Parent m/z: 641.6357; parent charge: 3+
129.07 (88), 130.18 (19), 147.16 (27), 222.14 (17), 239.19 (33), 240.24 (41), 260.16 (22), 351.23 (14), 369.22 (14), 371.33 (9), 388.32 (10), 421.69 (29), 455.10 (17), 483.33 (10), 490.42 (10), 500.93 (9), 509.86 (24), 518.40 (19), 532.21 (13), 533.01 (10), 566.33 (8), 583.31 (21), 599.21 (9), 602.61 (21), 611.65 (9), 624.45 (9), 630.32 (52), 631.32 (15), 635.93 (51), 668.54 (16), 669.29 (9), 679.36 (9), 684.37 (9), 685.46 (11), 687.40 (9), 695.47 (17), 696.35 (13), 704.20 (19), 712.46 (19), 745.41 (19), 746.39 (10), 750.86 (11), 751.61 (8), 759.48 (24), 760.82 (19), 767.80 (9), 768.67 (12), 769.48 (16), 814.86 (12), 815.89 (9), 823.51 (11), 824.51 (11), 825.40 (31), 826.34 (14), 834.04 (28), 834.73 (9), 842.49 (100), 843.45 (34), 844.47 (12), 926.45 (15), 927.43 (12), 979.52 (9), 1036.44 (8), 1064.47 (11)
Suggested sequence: QKENSDQNHPDNQQLK, 0.99
Elemental formula: C77H123N27O31
Precursor error: -1.3 ppm
Explained intensity: 57%
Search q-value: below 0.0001
Protein: Kinesin-like protein KIF15 (KIF15, Q9NS87)
Location: 1228-1243
Organism: Homo sapiens
Stretches of unproven order: Q1-K2, S5-D6, Q7-N8, N12-Q13
Explained peaks: b2²⁺ or y1-H2O at 129.07, y1 at 147.16, b2-H2O at 239.19, b2-NH3 at 240.24, y2 at 260.16, b3-NH3 at 369.22, y3 at 388.32, y8²⁺ at 490.42, b9-H2O²⁺ at 532.21, y10²⁺ at 611.65, y5 at 630.32, y5 isotope at 631.32, parent-H2O³⁺ at 635.93, b6-H2O at 684.37, b12-H2O²⁺ at 695.47, y12²⁺ at 712.46, y6 at 745.41, y6 isotope at 746.39, b13-H2O²⁺ at 759.48, y13²⁺ at 769.48, b14-H2O²⁺ at 823.51, y14²⁺ at 834.04, y7 at 842.49, y7 isotope at 843.45, b8-H2O at 926.45, y8 at 979.52

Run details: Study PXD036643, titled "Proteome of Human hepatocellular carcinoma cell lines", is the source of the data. This sample is of Homo sapiens origin. Recorded for this sample: run type: fraction series; strain: HCCLM3; material: cultured cells; health: hepatocellular carcinoma; medium: DMEM with 10% fetal bovine serum; extract: whole-cell lysate tryptic peptides, high-pH reversed-phase fractionated; fraction: 1. The proteins underwent trypsin digestion. The fragmentation method was HCD, and the measurements were made on Q Exactive HF. Fragment m/z values are accurate only to about 0.5.